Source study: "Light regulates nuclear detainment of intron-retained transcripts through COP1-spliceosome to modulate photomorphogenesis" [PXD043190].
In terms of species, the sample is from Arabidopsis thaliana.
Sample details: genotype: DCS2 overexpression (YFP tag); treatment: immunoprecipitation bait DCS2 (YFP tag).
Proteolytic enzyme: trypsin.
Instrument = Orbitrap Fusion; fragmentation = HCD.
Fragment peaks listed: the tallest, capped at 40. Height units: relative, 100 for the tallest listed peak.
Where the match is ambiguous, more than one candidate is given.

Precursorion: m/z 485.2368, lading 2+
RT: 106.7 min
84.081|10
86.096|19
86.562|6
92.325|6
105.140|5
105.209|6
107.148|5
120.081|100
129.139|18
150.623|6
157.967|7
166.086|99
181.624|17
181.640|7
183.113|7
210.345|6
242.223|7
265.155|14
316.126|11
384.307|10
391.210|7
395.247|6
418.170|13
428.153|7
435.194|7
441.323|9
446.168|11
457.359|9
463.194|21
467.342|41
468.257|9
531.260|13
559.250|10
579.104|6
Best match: SGGNFLEVF
Certainty: 0.99
Modified residues: none; Elemental formula: C45H64N10O14; Calculated monoisotopic mass: 968.4603 Da; Precursor error: -1.3 ppm; Matched intensity: 53%; Backbone bonds with an ion: 4 of 8; Precursor neutral mass: 968.459 Da; Peptide ends: one end was not made by the enzyme; Stretches of unproven order: S1-N4, L6-E7
Peak annotations:
84.081|10 ?
86.096|19 L/I immonium
86.562|6 ?
92.325|6 ?
105.140|5 ?
105.209|6 ?
107.148|5 ?
120.081|100 F immonium
129.139|18 ?
150.623|6 ?
157.967|7 ?
166.086|99 y1
181.624|17 ?
181.640|7 ?
183.113|7 ?
210.345|6 ?
242.223|7 ?
265.155|14 y2
316.126|11 b4
384.307|10 ?
391.210|7 ?
395.247|6 ?
418.170|13 ?
428.153|7 ?
435.194|7 ?
441.323|9 ?
446.168|11 b5-NH3
457.359|9 ?
463.194|21 b5
467.342|41 ?
468.257|9 ?
531.260|13 ?
559.250|10 b6-NH3
579.104|6 ?